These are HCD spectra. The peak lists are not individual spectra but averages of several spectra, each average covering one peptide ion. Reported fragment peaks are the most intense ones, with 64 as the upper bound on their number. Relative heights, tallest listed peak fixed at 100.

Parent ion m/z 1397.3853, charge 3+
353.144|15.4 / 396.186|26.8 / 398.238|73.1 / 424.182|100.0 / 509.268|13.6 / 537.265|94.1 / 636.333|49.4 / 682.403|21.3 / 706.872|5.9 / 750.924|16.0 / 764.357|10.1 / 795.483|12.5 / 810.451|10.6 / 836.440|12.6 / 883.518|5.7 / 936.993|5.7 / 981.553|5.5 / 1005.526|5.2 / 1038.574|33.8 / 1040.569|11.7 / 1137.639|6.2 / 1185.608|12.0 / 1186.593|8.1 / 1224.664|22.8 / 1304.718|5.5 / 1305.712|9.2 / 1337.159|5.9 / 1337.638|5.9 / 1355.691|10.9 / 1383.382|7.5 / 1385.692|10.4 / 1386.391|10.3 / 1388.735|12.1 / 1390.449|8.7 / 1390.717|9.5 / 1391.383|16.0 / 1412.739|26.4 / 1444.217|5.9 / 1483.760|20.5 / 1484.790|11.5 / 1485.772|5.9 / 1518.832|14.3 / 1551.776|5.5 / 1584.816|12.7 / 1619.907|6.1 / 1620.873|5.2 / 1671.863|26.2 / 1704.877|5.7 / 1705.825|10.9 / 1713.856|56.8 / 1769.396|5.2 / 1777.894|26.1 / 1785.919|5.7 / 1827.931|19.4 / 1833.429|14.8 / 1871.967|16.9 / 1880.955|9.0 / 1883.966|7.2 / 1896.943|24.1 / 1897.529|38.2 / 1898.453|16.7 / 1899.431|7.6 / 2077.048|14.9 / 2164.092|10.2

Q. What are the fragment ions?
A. 398.238 -> y4 | 682.403 -> y6 | 795.483 -> y7 | 981.553 -> y8 | 1038.574 -> y9 | 1137.639 -> y10 | 1224.664 -> y11 | 1355.691 -> y12 | 1412.739 -> y13 | 706.872 -> y13 2+ | 1483.760 -> y14 | 1584.816 -> y15 | 1671.863 -> y16 | 836.440 -> y16 2+ | 1871.967 -> y18 | 1713.856 -> y32 2+ | 1777.894 -> y33 2+ | 1883.966 -> y35 2+ | 353.144 -> b4 | 424.182 -> b5 | 537.265 -> b6 | 636.333 -> b7 | 1304.718 -> b13 | 1518.832 -> b15 | 1619.907 -> b16 | 810.451 -> b16 2+ | 1880.955 -> b18 | 1896.943 -> b36 2+ | 509.268 -> y5-NH3 | 1704.877 -> y32-H2O 2+ | 1769.396 -> y33-NH3 2+ | 1388.735 -> b14-NH3 | 750.924 -> b15-H2O 2+ | 1005.526 -> b19-H2O 2+ | 396.186 -> a5 | 1391.383 -> precursor-H2O 3+

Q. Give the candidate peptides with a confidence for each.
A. E(-18.01)SGPALVKPTQTLTLTC(+57.02)TFSGFSLSTAGMSVGWIRQPPGK - 0.99

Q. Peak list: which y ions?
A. y4, y6, y7, y8, y9, y10, y11, y12, y13, y14, y15, y16, y18, y32, y33 and y35.